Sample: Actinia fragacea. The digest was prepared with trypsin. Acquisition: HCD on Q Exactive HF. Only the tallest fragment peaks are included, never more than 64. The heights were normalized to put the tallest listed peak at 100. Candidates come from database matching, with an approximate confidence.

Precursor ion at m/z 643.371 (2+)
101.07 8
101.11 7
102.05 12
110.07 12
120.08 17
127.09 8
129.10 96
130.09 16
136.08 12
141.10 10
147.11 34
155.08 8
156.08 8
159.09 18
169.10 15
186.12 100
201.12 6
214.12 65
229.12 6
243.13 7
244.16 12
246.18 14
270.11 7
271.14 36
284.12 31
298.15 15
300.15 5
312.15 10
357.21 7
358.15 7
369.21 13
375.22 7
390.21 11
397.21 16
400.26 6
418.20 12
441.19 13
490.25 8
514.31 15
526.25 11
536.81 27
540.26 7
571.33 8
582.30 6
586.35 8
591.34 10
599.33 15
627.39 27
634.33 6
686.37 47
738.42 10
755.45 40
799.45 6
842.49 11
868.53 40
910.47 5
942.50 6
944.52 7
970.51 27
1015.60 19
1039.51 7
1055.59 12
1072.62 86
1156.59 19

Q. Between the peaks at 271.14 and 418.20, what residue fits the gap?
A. Spacing 147.06 -> phenylalanine (F), residue mass 147.07.

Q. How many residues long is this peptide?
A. The peptide is 11 residues long.

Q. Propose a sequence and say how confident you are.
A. NVGFIQLNRPK
How sure: almost certain

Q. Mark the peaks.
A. 147.11: y_1, 244.16: y_2, 400.26: y_3, 514.31: y_4, 627.39: y_5, 755.45: y_6, 868.53: y_7, 1015.60: y_8, 1072.62: y_9, 536.81: y_9++, 586.35: y_10++, 214.12: b_2, 271.14: b_3, 418.20: b_4, 129.10: y_1-H2O, 130.09: y_1-NH3, 738.42: y_6-NH3, 1055.59: y_9-NH3, 186.12: a_2, 390.21: a_4, 101.07: imm(Q), 101.11: imm(K), 120.08: imm(F)
Probable second peptide in the scan: KWGNIPVDEVK, charge 2, m/z 642.85; its peaks: 246.18: y_2, 375.22: y_3, 490.25: y_4, 599.33: b_5, 686.37: y_6, 799.45: y_7, 910.47: b_8, 970.51: y_9, 1156.59: y_10